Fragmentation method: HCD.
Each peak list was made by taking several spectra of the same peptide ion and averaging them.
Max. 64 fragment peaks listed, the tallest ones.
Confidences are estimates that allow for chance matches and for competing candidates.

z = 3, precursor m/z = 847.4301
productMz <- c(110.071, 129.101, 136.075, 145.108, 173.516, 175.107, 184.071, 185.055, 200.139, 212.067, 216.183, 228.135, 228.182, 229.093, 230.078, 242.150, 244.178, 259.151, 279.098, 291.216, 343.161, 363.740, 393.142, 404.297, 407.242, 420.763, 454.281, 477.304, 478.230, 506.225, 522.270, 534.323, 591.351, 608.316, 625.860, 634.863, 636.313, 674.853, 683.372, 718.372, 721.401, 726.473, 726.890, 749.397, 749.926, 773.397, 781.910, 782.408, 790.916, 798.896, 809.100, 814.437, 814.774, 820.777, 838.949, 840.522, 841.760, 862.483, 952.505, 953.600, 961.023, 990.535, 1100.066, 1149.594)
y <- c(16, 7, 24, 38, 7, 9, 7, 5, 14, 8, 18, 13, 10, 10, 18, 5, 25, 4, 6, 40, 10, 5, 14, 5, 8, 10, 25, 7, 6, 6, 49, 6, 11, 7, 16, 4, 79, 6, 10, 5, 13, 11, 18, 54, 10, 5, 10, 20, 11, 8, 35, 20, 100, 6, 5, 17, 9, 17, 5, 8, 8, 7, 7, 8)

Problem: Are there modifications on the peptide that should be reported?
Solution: Yes, it bears an iTRAQ 4-plex tag on the N-terminus, phosphorylation on S10, an iTRAQ 4-plex tag on K15 and an iTRAQ 4-plex tag on K17.

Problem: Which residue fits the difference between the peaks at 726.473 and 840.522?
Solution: Taking the difference yields 114.049, in agreement with asparagine (N), residue mass 114.043.

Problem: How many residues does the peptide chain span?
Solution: Length: 17 residues.

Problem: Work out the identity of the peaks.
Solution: 291.22 -> y1; 454.28 -> y2; 726.47 -> y3; 363.74 -> y3²⁺; 840.52 -> y4; 420.76 -> y4²⁺; 953.60 -> y5; 477.30 -> y5²⁺; 534.32 -> y6²⁺; 591.35 -> y7²⁺; 674.85 -> y8²⁺; 244.18 -> b1; 407.24 -> b2; 522.27 -> b3; 636.31 -> b4; 749.40 -> b5; 862.48 -> b6; 990.54 -> b7; 625.86 -> y8-H3PO4²⁺; 683.37 -> y9-H3PO4²⁺; 726.89 -> y10-H3PO4²⁺; 790.92 -> y11-H3PO4²⁺; 961.02 -> y14-H3PO4²⁺; 1100.07 -> y16-H3PO4²⁺; 216.18 -> a1; 608.32 -> a4; 721.40 -> a5; 814.77 -> precursor-H3PO4³⁺; 841.76 -> precursor-NH3³⁺; 200.14 -> internal NI-CO; 228.14 -> internal NI; 229.09 -> internal NN; 230.08 -> internal DN; 242.15 -> internal IQ; 279.10 -> internal YD; 343.16 -> internal DNI; 393.14 -> internal YDN; 506.23 -> internal YDNI; 136.08 -> imm. Y; 145.11 -> intact tag

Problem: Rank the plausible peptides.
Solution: (itraq4)-VYDNIIQSDS(ph)NNLNK(itraq4)YK(itraq4)
Chance of being right: 0.90
Also possible: (itraq4)-VYDNIIQS(ph)DSNNLNK(itraq4)YK(itraq4), probability 0.05
Localization is not certain.